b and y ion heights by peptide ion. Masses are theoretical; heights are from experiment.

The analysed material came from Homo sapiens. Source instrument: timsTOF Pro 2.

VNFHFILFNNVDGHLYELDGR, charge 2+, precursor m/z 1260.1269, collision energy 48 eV
(1387.660 38) y12
(1246.637 68) b10
(1059.522 39) y9
(871.482 23) b7
(865.441 79) y7
(758.398 20) b6
(752.357 66) y6
(645.314 82) b5
(589.294 59) y5
(498.246 100) b4
(460.251 18) y4
(232.140 20) y2

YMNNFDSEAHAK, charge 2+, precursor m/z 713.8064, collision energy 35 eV
(1132.502 12) y10
(1018.459 12) y9
(904.416 46) y8
(757.348 52) y7
(670.265 16) b5
(642.321 46) y6
(523.197 31) b4
(426.246 100) y4
(409.154 30) b3
(355.209 48) y3
(295.111 46) b2

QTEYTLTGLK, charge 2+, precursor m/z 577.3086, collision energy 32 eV
(1007.504 19) b9
(924.504 19) y8
(795.461 14) y7
(632.398 100) y6
(531.350 88) y5
(418.266 74) y4
(317.218 34) y3
(260.197 42) y2

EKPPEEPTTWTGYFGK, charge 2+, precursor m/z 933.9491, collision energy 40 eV
(908.436 80) b8
(807.388 42) b7
(710.336 69) b6
(672.335 100) y6
(571.287 97) y5
(514.266 54) y4
(355.198 46) b3
(351.203 53) y3

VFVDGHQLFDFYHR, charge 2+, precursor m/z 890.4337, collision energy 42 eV
(1468.690 40) b12
(1125.548 77) y8
(997.489 55) y7
(896.462 17) b8
(884.405 42) y6
(783.378 100) b7
(737.337 68) y5
(655.320 48) b6
(622.310 35) y4
(475.241 88) y3
(461.239 69) b4
(346.213 74) b3
(312.178 77) y2
(247.144 77) b2

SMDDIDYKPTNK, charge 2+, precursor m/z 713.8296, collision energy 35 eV
(1280.546 74) b11
(865.441 100) y7
(750.414 19) y6
(677.245 74) b6
(587.351 46) y5
(449.134 72) b4

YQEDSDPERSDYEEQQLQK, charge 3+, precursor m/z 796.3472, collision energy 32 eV
(1120.964 74) b18²⁺
(1048.456 100) y17²⁺
(983.935 33) y16²⁺
(926.421 72) y15²⁺
(882.905 33) y14²⁺
(825.392 32) y13²⁺
(773.415 38) y6
(738.258 15) b6
(560.731 72) b9²⁺
(292.129 62) b2

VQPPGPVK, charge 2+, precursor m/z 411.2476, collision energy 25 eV
(722.420 17) y7
(594.361 100) y6
(497.308 27) y5
(479.261 6) b5
(400.255 23) y4
(343.234 19) y3
(246.181 24) y2
(228.134 19) b2

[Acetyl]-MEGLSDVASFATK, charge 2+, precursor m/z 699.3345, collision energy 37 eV
(1095.568 20) y11
(1038.547 7) y10
(925.463 21) y9
(838.430 5) y8
(774.334 27) b7
(723.404 24) y7
(624.335 7) y6
(560.238 19) b5
(553.298 34) y5
(473.206 14) b4
(466.266 5) y4
(360.122 100) b3
(319.198 14) y3
(303.101 27) b2

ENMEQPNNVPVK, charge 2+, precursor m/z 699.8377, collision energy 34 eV
(1024.542 57) y9
(767.441 16) y7
(632.234 40) b5
(442.302 16) y4
(375.133 100) b3
(343.234 72) y3

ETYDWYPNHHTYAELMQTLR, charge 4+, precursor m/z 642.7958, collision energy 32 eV
(1124.577 6) y9
(1030.494 26) y16²⁺
(904.371 24) b14²⁺
(890.476 13) y7
(858.330 17) b6
(855.923 12) y14²⁺
(839.850 30) b13²⁺
(807.396 24) y13²⁺
(804.331 47) b12²⁺
(761.434 16) y6
(750.375 22) y12²⁺
(722.799 42) b11²⁺
(695.267 25) b5
(681.845 35) y11²⁺
(648.350 34) y5
(517.309 90) y4
(509.188 19) b4
(394.161 21) b3
(389.251 100) y3
(381.221 13) y6²⁺
(324.679 31) y5²⁺
(288.203 26) y2

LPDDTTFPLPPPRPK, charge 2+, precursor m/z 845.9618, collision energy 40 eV
(1250.726 21) y11
(1048.630 23) y9
(1000.499 8) b9
(901.562 74) y8
(804.509 32) y7
(790.362 20) b7
(691.425 100) y6
(643.293 63) b6
(594.372 8) y5
(542.246 18) b5
(441.198 21) b4
(326.171 34) b3